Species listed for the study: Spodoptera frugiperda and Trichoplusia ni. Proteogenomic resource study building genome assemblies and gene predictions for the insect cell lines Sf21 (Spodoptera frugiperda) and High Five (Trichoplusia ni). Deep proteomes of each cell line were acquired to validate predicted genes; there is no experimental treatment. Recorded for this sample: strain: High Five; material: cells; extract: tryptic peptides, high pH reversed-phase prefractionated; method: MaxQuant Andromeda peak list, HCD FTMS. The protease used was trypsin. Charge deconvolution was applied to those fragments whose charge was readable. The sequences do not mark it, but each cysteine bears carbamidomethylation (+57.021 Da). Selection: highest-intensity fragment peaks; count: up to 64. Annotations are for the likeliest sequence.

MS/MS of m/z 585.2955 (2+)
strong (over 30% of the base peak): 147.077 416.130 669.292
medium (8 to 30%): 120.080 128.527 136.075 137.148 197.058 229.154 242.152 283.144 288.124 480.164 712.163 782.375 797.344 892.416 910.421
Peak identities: 147.08 y2 | 669.29 b6 | 782.38 b7 | 910.42 b9 | 242.15 y3-H2O | 892.42 b9-H2O | 283.14 a2 | 120.08 Imm-F | 136.08 Imm-Y
Top candidate: YFASEAIAGIAG, 90%
Chemical formula: C54H80N12O17 | Theoretical neutral mass: 1168.5764 Da | Matched intensity: 65% | Stretches of unproven order: Y1-A6, A8-G9, A11-G12